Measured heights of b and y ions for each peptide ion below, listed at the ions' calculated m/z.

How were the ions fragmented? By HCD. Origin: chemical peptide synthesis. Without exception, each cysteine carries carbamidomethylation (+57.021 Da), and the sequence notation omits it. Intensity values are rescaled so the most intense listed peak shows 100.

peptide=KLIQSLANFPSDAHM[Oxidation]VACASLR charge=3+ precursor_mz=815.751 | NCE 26
175.119:27.6 (y1)
242.186:18.9 (b2)
355.270:39.2 (b3)
530.755:19.3 (y9^2)
566.273:73.9 (y10^2)
606.303:15.2 (y5)
677.340:40.6 (y6)
683.445:15.8 (b6)
715.829:75.1 (y13^2)
754.482:13.2 (b7)
761.904:28.0 (b14^2)
776.408:40.8 (y7)
835.422:30.3 (b15^2)
846.385:17.1 (y15^2)
868.525:14.5 (b8)
881.904:73.2 (y16^2)
884.956:33.3 (b16^2)
923.444:34.2 (y8)
938.446:31.9 (y17^2)
981.962:100.0 (y18^2)
1015.594:28.2 (b9)
1045.991:26.4 (y19^2)
1102.533:59.3 (y20^2)
1131.540:14.2 (y10)
1159.075:25.0 (y21^2)
1314.705:26.7 (b12)
1385.742:22.4 (b13)
1430.651:35.3 (y13)
1577.720:11.3 (y14)

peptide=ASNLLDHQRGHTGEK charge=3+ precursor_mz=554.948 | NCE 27
147.113:24.3 (y1)
159.076:30.8 (b2)
273.119:18.2 (b3)
386.203:8.3 (b4)
525.265:45.1 (y9^2)
582.779:48.6 (y10^2)
639.321:77.2 (y11^2)
695.863:37.4 (y12^2)
752.884:100.0 (y13^2)
758.866:14.5 (b14^2)
796.400:17.3 (y14^2)

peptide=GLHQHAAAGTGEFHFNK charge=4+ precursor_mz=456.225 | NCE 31
131.081:20.3 (y2^2)
147.113:74.6 (y1)
171.113:49.4 (b2)
261.156:38.8 (y2)
287.148:63.9 (b5^2)
308.172:21.4 (b3)
322.667:100.0 (b6^2)
346.679:31.8 (y5^2)
358.185:41.7 (b7^2)
393.704:13.4 (b8^2)
408.224:53.7 (y3)
422.215:23.0 (b9^2)
439.711:27.2 (y7^2)
462.890:8.6 (y13^3)
472.225:11.5 (b14^3)
472.738:12.6 (b10^2)
490.235:31.1 (y8^2)
501.249:42.6 (b11^2)
518.746:46.2 (y9^2)
521.248:7.6 (b15^3)
545.283:87.9 (y4)
551.262:29.1 (y15^3)
554.265:61.6 (y10^2)
565.771:23.3 (b12^2)
573.289:29.3 (b5)
589.783:21.7 (y11^2)
625.302:13.1 (y12^2)
639.305:15.3 (b13^2)
644.326:16.2 (b6)
692.352:24.5 (y5)
693.831:10.0 (y13^2)
878.416:30.2 (y7)
979.463:10.4 (y8)
1036.485:16.1 (y9)

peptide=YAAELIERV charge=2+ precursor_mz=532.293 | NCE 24
118.086:15.6 (y1)
235.108:56.3 (b2)
306.145:22.6 (b3)
403.230:10.9 (y3)
415.243:13.0 (y7^2)
473.753:18.6 (b8^2)
516.314:45.6 (y4)
548.271:14.9 (b5)
629.398:40.6 (y5)
758.441:42.2 (y6)
829.478:100.0 (y7)
900.515:17.7 (y8)

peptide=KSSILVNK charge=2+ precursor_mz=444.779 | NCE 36
147.113:52.1 (y1)
216.134:10.0 (b2)
261.156:100.0 (y2)
303.166:3.3 (b3)
360.224:44.1 (y3)
416.250:16.6 (b4)
473.308:34.1 (y4)
529.334:16.2 (b5)
586.392:5.9 (y5)
628.403:3.9 (b6)
673.424:21.5 (y6)
742.446:9.6 (b7)
760.456:52.0 (y7)

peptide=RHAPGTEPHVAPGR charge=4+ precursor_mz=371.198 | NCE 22
147.587:9.8 (b2^2)
165.100:1.6 (y3^2)
175.119:1.8 (y1)
183.106:15.7 (b3^2)
200.619:0.2 (y4^2)
231.632:1.4 (b4^2)
232.140:0.6 (y2)
250.153:0.8 (y5^2)
260.143:2.9 (b5^2)
294.167:38.8 (b2)
310.667:3.7 (b6^2)
318.682:10.2 (y6^2)
321.838:0.1 (y9^3)
328.498:19.1 (b9^3)
329.193:17.4 (y3)
361.521:8.0 (b10^3)
365.204:46.1 (b3)
367.209:74.6 (y7^2)
373.196:100.0 (y11^3)
375.188:24.5 (b7^2)
396.876:5.3 (y12^3)
400.230:32.1 (y4)
423.714:5.6 (b8^2)
431.730:1.1 (y8^2)
436.558:0.3 (b13^3)
442.562:0.1 (y13^3)
462.257:0.2 (b4)
482.254:4.7 (y9^2)
492.244:12.9 (b9^2)
499.299:25.5 (y5)
510.765:25.1 (y10^2)
519.279:1.7 (b5)
541.778:0.6 (b10^2)
559.291:52.0 (y11^2)
577.297:0.7 (b11^2)
594.810:1.4 (y12^2)
620.326:2.5 (b6)
636.358:2.3 (y6)
733.410:7.0 (y7)
749.369:1.9 (b7)
846.422:0.6 (b8)
862.453:0.4 (y8)
963.501:0.2 (y9)
1020.522:0.3 (y10)

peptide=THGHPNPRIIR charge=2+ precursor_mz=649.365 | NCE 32
175.119:100.0 (y1)
239.114:51.4 (b2)
296.135:24.3 (b3)
433.194:41.7 (b4)
501.801:22.9 (y8^2)
530.312:54.1 (y9^2)
865.537:49.8 (y7)
1123.612:33.8 (b10)

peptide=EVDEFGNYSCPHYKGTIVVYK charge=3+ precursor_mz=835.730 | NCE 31
147.113:32.5 (y1)
229.118:25.9 (b2)
310.176:79.5 (y2)
344.145:16.6 (b3)
409.245:39.2 (y3)
473.188:21.0 (b4)
508.313:22.7 (y4)
604.345:6.8 (y10^2)
652.872:26.0 (y11^2)
732.887:17.5 (y12^2)
776.403:42.6 (y13^2)
779.466:17.5 (y7)
857.935:35.4 (y14^2)
907.561:15.2 (y8)
914.956:17.5 (y15^2)
943.467:100.0 (y16^2)
1017.001:53.6 (y17^2)
1070.625:10.9 (y9)
1081.522:10.5 (y18^2)
1139.036:30.8 (y19^2)
1207.683:7.3 (y10)
1304.736:23.3 (y11)

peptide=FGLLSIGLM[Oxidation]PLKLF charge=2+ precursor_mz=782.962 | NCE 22
166.086:28.3 (y1)
279.170:63.7 (y2)
318.181:53.0 (b3)
407.265:35.4 (y3)
431.265:34.0 (b4)
518.297:18.3 (b5)
617.402:60.7 (y5)
624.375:10.8 (y11^2)
631.381:25.0 (b6)
643.881:64.1 (b12^2)
700.423:100.0 (b13^2)
764.438:37.8 (y6)
801.487:11.2 (b8)
934.543:67.5 (y8)
948.522:22.9 (b9)
1047.627:32.1 (y9)
1134.659:63.9 (y10)
1158.659:37.5 (b11)
1286.754:35.4 (b12)

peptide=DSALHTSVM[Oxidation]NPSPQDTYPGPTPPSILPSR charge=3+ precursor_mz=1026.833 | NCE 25
175.119:0.9 (y1)
359.204:13.8 (y3)
385.232:0.9 (y7^2)
433.758:23.0 (y8^2)
472.288:6.4 (y4)
524.246:2.7 (b5)
532.809:4.7 (y10^2)
585.266:1.2 (b11^2)
609.846:90.4 (y12^2)
625.294:2.9 (b6)
628.782:2.3 (b12^2)
691.377:9.1 (y13^2)
712.326:1.9 (b7)
741.338:3.9 (b14^2)
769.457:4.0 (y7)
798.852:3.2 (b15^2)
811.394:4.2 (b8)
849.375:11.2 (b16^2)
866.509:21.3 (y8)
911.970:18.0 (y17^2)
930.907:11.8 (b17^2)
958.430:10.8 (b9)
979.433:2.2 (b18^2)
1004.013:5.5 (y19^2)
1064.610:8.8 (y10)
1072.473:15.2 (b10)
1121.631:7.7 (y11)
1169.526:1.6 (b11)
1218.684:100.0 (y12)
1247.563:1.7 (b24^2)
1256.558:24.5 (b12)
1381.747:5.5 (y13)
1481.669:1.8 (b14)
1697.744:2.0 (b16)
1860.807:10.1 (b17)

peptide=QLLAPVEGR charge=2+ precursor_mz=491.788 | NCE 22
175.119:0.3 (y1)
232.140:4.8 (y2)
242.150:21.4 (b2)
279.156:29.7 (y5^2)
314.674:9.7 (y6^2)
355.234:12.3 (b3)
361.183:3.2 (y3)
371.216:1.6 (y7^2)
426.271:7.0 (b4)
427.758:0.4 (y8^2)
460.251:1.8 (y4)
523.324:0.1 (b5)
557.304:100.0 (y5)
622.392:0.2 (b6)
628.341:24.7 (y6)
741.425:32.3 (y7)
751.435:0.3 (b7)
854.509:1.4 (y8)

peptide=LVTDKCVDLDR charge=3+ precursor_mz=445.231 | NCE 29
175.119:40.1 (y1)
213.160:22.1 (b2)
290.146:9.3 (y2)
403.230:34.9 (y3)
453.229:54.3 (y7^2)
510.743:20.5 (y8^2)
518.257:40.5 (y4)
561.266:100.0 (y9^2)
610.801:29.2 (y10^2)
617.325:48.3 (y5)
777.356:92.5 (y6)
905.451:12.0 (y7)
1020.478:6.3 (y8)

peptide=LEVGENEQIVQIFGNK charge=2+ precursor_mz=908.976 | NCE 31
147.113:11.0 (y1)
243.134:100.0 (b2)
261.156:15.2 (y2)
318.177:46.4 (y3)
342.202:5.6 (b3)
399.224:5.5 (b4)
465.246:76.3 (y4)
528.266:5.3 (b5)
578.330:34.7 (y5)
642.309:3.1 (b6)
645.346:1.5 (y11^2)
706.388:39.6 (y6)
771.352:7.0 (b7)
787.912:1.9 (y14^2)
805.457:58.3 (y7)
899.411:7.3 (b8)
918.541:32.5 (y8)
1012.495:7.1 (b9)
1046.599:25.0 (y9)
1111.563:2.7 (b10)
1175.642:16.7 (y10)
1239.622:1.9 (b11)
1289.685:22.4 (y11)
1418.727:5.3 (y12)
1475.749:21.3 (y13)
1574.817:6.7 (y14)

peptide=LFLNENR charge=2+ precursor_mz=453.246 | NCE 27
175.119:1.9 (y1)
261.160:33.2 (b2)
266.627:0.1 (y4^2)
289.162:7.1 (y2)
323.169:3.3 (y5^2)
374.244:1.3 (b3)
396.704:4.1 (y6^2)
418.204:5.5 (y3)
488.287:0.2 (b4)
532.247:35.7 (y4)
617.329:0.1 (b5)
645.331:100.0 (y5)
792.400:21.9 (y6)